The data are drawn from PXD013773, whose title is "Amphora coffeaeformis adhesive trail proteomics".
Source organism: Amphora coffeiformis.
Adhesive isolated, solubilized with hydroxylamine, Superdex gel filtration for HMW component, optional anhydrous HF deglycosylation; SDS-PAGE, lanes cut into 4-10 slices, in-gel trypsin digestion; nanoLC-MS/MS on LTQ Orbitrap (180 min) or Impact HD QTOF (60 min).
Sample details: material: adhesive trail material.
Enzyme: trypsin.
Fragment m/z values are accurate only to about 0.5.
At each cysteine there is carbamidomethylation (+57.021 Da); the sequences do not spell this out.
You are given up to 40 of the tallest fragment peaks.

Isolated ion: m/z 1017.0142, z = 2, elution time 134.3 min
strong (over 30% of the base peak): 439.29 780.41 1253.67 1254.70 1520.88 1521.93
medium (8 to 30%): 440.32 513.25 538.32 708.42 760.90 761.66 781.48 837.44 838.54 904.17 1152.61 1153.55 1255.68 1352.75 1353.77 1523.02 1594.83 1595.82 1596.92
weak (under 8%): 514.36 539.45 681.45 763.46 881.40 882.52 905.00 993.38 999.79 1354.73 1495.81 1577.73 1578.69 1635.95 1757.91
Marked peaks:
439.29 → y3 +YTR
538.32 → y4 +V
708.42 → y6 +GL
837.44 → y7 +E
1152.61 → y10 +EGE
1253.67 → y11 +T
1352.75 → y12 +V
1520.88 → y14 +PA
760.90 → y14 2+
1635.95 → y15 +D
904.17 → y17 2+ +NG
513.25 → b5
681.45 → b7 +PA
780.41 → b8 +V
881.40 → b9 +T
1495.81 → b15
1594.83 → b16 +V
1757.91 → b17 +Y
763.46 → b8-NH3
993.38 → b10-NH3
1577.73 → b16-NH3
440.32 → y3 isotope
514.36 → b5 isotope
539.45 → y4 isotope
781.48 → b8 isotope
838.54 → y7 isotope
1153.55 → y10 isotope
1254.70 → y11 isotope
1353.77 → y12 isotope
1521.93 → y14 isotope
1595.82 → b16 isotope
Proposed sequence: LINGDPAVTEGEEGLVYTR
Probability: 0.99
Formula: C88H141N23O32 | Precursor error: +1.3 ppm | Share of listed intensity explained: 89% | Backbone bonds with an ion: 11 of 18 | Species: Amphora coffeiformis | Order not shown by the fragments: N3-G4, P6-A7, E10-E12, G14-L15, T18-R19